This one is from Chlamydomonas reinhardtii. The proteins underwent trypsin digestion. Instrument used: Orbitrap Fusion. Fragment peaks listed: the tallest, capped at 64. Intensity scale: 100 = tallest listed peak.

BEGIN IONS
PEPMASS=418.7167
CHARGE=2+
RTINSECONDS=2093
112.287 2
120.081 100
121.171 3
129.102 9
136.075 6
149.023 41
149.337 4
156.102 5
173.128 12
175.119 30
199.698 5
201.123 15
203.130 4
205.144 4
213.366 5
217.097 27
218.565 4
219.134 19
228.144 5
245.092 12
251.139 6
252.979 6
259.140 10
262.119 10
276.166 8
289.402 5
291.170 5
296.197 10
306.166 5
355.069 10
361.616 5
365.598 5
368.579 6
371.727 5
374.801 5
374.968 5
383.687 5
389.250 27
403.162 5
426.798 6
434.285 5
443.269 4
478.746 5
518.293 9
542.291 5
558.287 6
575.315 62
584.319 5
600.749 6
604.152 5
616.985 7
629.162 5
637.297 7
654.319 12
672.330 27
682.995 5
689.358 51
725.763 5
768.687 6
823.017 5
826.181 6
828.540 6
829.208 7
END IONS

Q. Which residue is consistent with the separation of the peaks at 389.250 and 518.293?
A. With a residue mass of 129.043, glutamate (E) matches the gap of 129.043.

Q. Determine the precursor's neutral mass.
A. 835.419 Da, obtained as 2 × (m/z − 1.00728).

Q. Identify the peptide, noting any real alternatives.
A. FNGELTR
Confidence in the match: confident

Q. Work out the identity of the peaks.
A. 175.119 (y1+ +R), 276.166 (y2+ +T), 389.250 (y3+ +L), 518.293 (y4+ +E), 575.315 (y5+ +G), 689.358 (y6+ +N), 262.119 (b2+ +FN), 259.140 (y2-NH3+), 251.139 (y4-NH3++), 558.287 (y5-NH3+), 672.330 (y6-NH3+), 245.092 (b2-NH3+), 120.081 (imm. F)

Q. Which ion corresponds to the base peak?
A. The signal at m/z 120.081 corresponds to imm. F, namely the immonium ion of phenylalanine.

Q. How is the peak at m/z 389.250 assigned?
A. The signal at m/z 389.250 corresponds to y3+, namely the last 3 residues (LTR), charge 1+.

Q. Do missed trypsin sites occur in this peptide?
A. No missed sites.

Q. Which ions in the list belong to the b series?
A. b2.